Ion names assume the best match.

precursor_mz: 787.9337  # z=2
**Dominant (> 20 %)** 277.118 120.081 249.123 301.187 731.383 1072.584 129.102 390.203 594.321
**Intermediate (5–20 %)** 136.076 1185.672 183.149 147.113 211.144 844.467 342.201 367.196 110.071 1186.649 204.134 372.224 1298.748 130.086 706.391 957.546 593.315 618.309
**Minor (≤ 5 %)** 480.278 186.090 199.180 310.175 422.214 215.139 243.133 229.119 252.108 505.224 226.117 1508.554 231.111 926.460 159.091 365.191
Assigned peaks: y1 at 147.11, y2 at 310.18, y3 at 367.20, y4 at 480.28, y5 at 594.32, y8 at 957.55, y9 at 1072.58, y10 at 1185.67, y11 at 1298.75, b2 at 277.12, b3 at 390.20, b5 at 618.31, b6 at 731.38, b7 at 844.47, y1-H2O at 129.10, y1-NH3 at 130.09, a2 at 249.12, internal-EL-CO at 215.14, internal-LD at 229.12, internal-EL at 243.13, internal-HN at 252.11, internal-LLD at 342.20, internal-IHN at 365.19, internal-HNLG at 422.21, immonium H at 110.07, immonium F at 120.08, immonium Y at 136.08
Candidate sequences:
1. FELLDLIHNLGYK - 0.99
PTMs: none; Molecular formula: C75H115N17O20; Precursor error: +1.5 ppm; Explained intensity: 77%; Bond coverage: 11 of 12; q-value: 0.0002; Precursor neutral mass: 1573.853 Da

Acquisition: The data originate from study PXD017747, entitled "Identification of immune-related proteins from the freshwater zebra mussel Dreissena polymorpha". Sample source (organism): Dreissena polymorpha. The protease used was trypsin. Measurements were performed with Q Exactive HF as the instrument.